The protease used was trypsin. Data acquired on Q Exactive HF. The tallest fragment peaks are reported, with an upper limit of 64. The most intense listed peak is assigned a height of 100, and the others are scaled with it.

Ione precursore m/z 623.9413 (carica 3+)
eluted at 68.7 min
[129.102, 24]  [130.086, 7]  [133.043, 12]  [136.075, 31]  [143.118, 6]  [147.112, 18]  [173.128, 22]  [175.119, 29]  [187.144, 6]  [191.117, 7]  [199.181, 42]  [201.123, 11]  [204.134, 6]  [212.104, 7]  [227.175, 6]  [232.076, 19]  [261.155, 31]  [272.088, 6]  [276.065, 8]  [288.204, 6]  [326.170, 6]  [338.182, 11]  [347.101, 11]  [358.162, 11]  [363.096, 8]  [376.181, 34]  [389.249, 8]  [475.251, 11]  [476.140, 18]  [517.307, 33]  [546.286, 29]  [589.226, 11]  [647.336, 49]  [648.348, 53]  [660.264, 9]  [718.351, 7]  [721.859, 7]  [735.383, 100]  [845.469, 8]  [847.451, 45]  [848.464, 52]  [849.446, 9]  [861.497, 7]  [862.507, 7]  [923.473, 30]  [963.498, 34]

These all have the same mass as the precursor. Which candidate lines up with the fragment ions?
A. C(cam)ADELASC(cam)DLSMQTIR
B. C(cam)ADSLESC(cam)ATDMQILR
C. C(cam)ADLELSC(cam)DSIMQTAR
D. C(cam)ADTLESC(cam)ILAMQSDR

Which one? A, C(cam)ADELASC(cam)DLSMQTIR. Matched b and y fragment ions: 13 for A, 4 for B, 4 for C and 3 for D.

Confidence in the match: 0.99
Ions assigned:
- 735.38: y6
- 648.35: y5
- 848.46: y7
- 963.50: y8
- 517.31: y4
- 175.12: y1
- 173.13: internal-LS-CO
- 232.08: b2
- 476.14: b4
- 133.04: a1
- 589.23: b5
- 347.10: b3
- 358.16: internal-DEL
- 201.12: internal-LS
- 660.26: b6
- 389.25: y3
- 363.10: internal-SC(cam)D
- 276.07: internal-C(cam)D
- 718.35: y6-NH3
- 288.20: y2
Probable co-eluting peptide: LITVHMGNGVSLTAVDGGK (3+, m/z 623.67): y1 147.11, y2 204.13, b2 227.18, y3 261.16, y4 376.18, y5 475.25, y6 546.29, y7 647.34, y9 847.45, b9 923.47